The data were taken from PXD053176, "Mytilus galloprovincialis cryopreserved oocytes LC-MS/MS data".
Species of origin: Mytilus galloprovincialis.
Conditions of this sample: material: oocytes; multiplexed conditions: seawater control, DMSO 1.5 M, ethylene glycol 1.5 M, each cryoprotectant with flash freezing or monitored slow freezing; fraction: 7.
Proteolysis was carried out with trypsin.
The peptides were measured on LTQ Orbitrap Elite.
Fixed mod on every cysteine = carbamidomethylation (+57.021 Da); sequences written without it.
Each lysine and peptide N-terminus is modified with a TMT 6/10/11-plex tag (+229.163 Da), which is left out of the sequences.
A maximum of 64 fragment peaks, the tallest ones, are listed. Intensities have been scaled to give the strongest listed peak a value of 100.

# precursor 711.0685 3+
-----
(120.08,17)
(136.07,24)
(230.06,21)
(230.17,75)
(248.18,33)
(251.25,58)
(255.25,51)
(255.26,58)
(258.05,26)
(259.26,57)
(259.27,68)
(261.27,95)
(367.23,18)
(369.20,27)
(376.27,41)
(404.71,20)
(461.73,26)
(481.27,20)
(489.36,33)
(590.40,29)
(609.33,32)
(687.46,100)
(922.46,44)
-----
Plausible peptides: {"HNQQANVIFYPTLK": 0.99}
Modified residues: only the fixed ones
Elemental formula: C93[13C]8H157N23[15N]2O25
Theoretical neutral mass: 2130.1992 Da
Explained intensity: 52%
Bond coverage: 10 of 13
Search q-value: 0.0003
What each peak is:
-----
(120.08,17) = imm F
(136.07,24) = imm Y
(230.06,21) = ?
(230.17,75) = intact tag
(248.18,33) = ?
(251.25,58) = ?
(255.25,51) = ?
(255.26,58) = ?
(258.05,26) = ?
(259.26,57) = ?
(259.27,68) = ?
(261.27,95) = ?
(367.23,18) = b1
(369.20,27) = b4++
(376.27,41) = y1
(404.71,20) = b5++
(461.73,26) = b6++
(481.27,20) = b2
(489.36,33) = y2
(590.40,29) = y3
(609.33,32) = b3
(687.46,100) = y4
(922.46,44) = b6
-----